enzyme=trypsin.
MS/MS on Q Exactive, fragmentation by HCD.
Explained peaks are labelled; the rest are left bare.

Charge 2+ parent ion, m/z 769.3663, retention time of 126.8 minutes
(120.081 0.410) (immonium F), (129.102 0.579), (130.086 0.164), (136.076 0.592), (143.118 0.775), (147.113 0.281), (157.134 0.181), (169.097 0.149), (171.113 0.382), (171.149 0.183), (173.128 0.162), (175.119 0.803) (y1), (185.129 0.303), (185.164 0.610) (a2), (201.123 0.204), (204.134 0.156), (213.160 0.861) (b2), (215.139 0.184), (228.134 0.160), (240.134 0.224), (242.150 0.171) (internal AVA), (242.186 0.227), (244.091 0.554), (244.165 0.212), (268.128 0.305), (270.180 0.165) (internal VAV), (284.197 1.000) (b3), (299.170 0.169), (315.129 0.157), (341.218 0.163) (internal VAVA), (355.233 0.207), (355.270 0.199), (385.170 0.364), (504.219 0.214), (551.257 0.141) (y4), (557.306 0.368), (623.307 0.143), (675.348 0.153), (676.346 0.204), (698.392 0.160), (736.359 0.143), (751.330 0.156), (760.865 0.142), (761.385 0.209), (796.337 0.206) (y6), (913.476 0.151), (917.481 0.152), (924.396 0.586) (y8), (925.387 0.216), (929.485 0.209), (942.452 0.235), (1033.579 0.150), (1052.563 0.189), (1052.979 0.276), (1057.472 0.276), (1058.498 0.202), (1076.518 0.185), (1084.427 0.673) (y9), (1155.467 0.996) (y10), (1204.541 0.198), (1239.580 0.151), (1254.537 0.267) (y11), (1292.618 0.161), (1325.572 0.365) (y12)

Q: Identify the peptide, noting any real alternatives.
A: LVAVAC[Carbamidomethyl]GANMNFDR (99%)

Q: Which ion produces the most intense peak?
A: m/z 284.197 is identified as b3, representing the first 3 residues (LVA), charge 1+.

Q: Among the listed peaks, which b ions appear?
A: b2 and b3.

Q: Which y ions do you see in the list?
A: y1, y4, y6, y8, y9, y10, y11 and y12.

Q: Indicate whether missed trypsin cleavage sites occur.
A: None were missed.